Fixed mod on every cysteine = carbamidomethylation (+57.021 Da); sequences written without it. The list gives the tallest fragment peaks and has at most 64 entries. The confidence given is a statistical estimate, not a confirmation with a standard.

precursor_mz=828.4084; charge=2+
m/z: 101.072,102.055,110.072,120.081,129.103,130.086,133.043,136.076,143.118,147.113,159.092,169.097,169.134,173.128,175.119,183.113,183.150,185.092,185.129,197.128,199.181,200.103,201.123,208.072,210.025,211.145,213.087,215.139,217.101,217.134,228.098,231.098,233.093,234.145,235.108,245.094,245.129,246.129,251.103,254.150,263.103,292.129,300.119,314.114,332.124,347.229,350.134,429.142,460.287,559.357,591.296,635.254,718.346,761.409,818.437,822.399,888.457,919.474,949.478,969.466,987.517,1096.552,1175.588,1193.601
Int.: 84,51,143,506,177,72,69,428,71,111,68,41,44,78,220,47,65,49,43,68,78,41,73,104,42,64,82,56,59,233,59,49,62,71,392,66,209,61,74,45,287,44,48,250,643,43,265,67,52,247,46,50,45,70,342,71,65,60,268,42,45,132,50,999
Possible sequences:
- [+42.0106]-GYSIPFMGSDVSVVR (99%)
Calculated mass: 1654.8025 Da
Precursor mass error: -0.1 ppm
Cleavages seen: 10 of 14
From protein: Saccharopine dehydrogenase-like oxidoreductase (SCCPDH, Q8NBX0)
Species: Homo sapiens
Precursor neutral mass: 1654.802 Da
Residues the ladder does not order: G1-Y2, S9-D10, S12-V14
Ion assignments:
120.081  Imm-F
136.076  Imm-Y
173.128  SI-CO internal
175.119  y1+
183.113  SI-H2O internal
183.150  IP-CO internal
201.123  SI internal
211.145  IP internal
217.134  PF-CO internal
233.093  YS-H2O internal
235.108  a2+
245.094  b2-H2O+
245.129  PF internal
251.103  YS internal
263.103  b2+
332.124  b3-H2O+
350.134  b3+
460.287  y4+
559.357  y5+
635.254  PFMGSD internal
761.409  y7+
818.437  y8+
949.478  y9+
1096.552  y10+
1175.588  y11-H2O+
1193.601  y11+

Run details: The sample material stems from Homo sapiens. Recorded for this sample: material: ejaculated spermatozoa. Digestion enzyme: trypsin. Fragmented by HCD.